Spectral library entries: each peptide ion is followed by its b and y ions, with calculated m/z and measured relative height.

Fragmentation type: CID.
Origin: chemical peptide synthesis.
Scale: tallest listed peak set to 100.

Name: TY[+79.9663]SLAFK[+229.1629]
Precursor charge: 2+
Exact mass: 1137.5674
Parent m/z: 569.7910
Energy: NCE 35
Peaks
345.085/59 "b2", 376.276/84 "y1", 432.117/16 "b3", 519.267/3 "y6^2+", 523.344/100 "y2"
545.201/34 "b4", 594.381/62 "y3", 616.238/31 "b5", 707.465/13 "y4", 763.306/20 "b6"
794.497/49 "y5"
END

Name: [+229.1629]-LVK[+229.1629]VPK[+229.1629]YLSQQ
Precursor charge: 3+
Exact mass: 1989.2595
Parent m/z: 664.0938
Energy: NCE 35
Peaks
343.254/21 "b1", 362.167/4 "y3", 400.294/61 "b3^2+", 442.323/25 "b2", 449.828/100 "b4^2+"
596.350/4 "y8^2+", 638.314/7 "y5", 676.983/32 "b6^2+", 758.515/21 "b7^2+", 774.979/25 "y9^2+"
799.581/14 "b3", 815.057/61 "b8^2+", 824.514/54 "y10^2+", 858.573/57 "b9^2+", 898.649/25 "b4"
922.602/46 "b10^2+", 1092.625/64 "y7", 1191.693/11 "y8"
END

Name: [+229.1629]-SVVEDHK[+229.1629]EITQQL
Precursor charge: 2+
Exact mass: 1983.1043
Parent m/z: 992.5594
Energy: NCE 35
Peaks
317.202/4 "b1", 388.219/5 "y3", 416.271/6 "b2", 448.737/2 "b6^2+", 489.267/2 "y4"
515.339/9 "b3", 544.829/7 "y7^2+", 602.351/2 "y5", 613.359/6 "y8^2+", 627.366/14 "b7^2+"
644.382/18 "b4", 691.888/51 "b8^2+", 748.430/49 "b9^2+", 759.409/100 "b5", 798.953/17 "b10^2+"
834.462/7 "y12^2+", 862.983/50 "b11^2+", 896.468/10 "b6", 927.012/84 "b12^2+", 1088.651/10 "y7"
1225.710/69 "y8", 1253.725/8 "b7", 1340.737/15 "y9", 1382.768/5 "b8", 1469.780/6 "y10"
1495.852/3 "b9", 1568.848/6 "y11", 1596.900/2 "b10", 1667.917/3 "y12"
END

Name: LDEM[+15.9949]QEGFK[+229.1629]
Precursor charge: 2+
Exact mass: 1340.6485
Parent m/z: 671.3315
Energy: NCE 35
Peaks
229.118/5 "b2", 355.208/5 "y4^2+", 358.161/5 "b3", 376.276/95 "y1", 492.755/21 "y6^2+"
505.196/16 "b4", 523.344/30 "y2", 557.276/23 "y7^2+", 580.366/100 "y3", 614.789/12 "y8^2+"
633.255/21 "b5", 709.408/37 "y4", 762.297/30 "b6", 819.319/9 "b7", 837.467/23 "y5"
966.387/28 "b8", 984.502/5 "y6", 1113.545/7 "y7"
END

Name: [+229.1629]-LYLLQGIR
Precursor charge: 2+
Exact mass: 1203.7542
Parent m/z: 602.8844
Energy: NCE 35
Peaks
175.119/8 "y1", 288.203/2 "y2", 343.254/42 "b1", 345.224/9 "y3", 473.283/11 "y4"
506.318/30 "b2", 586.367/20 "y5", 619.402/45 "b3", 699.451/29 "y6", 732.486/43 "b4"
860.544/40 "b5", 862.515/100 "y7", 917.566/48 "b6", 1030.650/35 "b7"
END

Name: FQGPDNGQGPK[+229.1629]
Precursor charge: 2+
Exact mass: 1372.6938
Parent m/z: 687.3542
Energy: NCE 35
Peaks
276.134/5 "b2", 358.219/1 "y5^2+", 376.276/6 "y1", 415.240/1 "y6^2+", 472.754/2 "y7^2+"
473.328/17 "y2", 521.280/13 "y8^2+", 530.350/52 "y3", 545.235/8 "b5", 549.791/100 "y9^2+"
613.820/5 "y10^2+", 658.409/10 "y4", 659.278/10 "b6", 715.430/13 "y5", 716.300/7 "b7"
829.473/11 "y6", 844.358/7 "b8", 901.380/3 "b9", 998.433/1 "b10", 1041.553/3 "y8"
1098.574/16 "y9"
END

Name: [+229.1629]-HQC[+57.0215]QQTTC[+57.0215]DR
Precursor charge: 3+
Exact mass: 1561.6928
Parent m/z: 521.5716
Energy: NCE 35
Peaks
175.119/16 "y1", 248.147/16 "b2^2+", 276.116/2 "y4^2+", 290.146/8 "y2", 328.163/28 "b3^2+"
367.229/75 "b1", 390.669/5 "y6^2+", 392.192/56 "b4^2+", 450.177/28 "y3", 454.698/12 "y7^2+"
456.221/83 "b5^2+", 495.288/42 "b2", 506.745/31 "b6^2+", 534.714/3 "y8^2+", 551.224/55 "y4"
557.269/6 "b7^2+", 598.743/22 "y9^2+", 652.272/100 "y5", 655.318/22 "b3", 694.798/39 "b9^2+"
780.331/39 "y6", 783.377/16 "b4", 908.389/14 "y7", 911.435/3 "b5", 1068.420/3 "y8"
END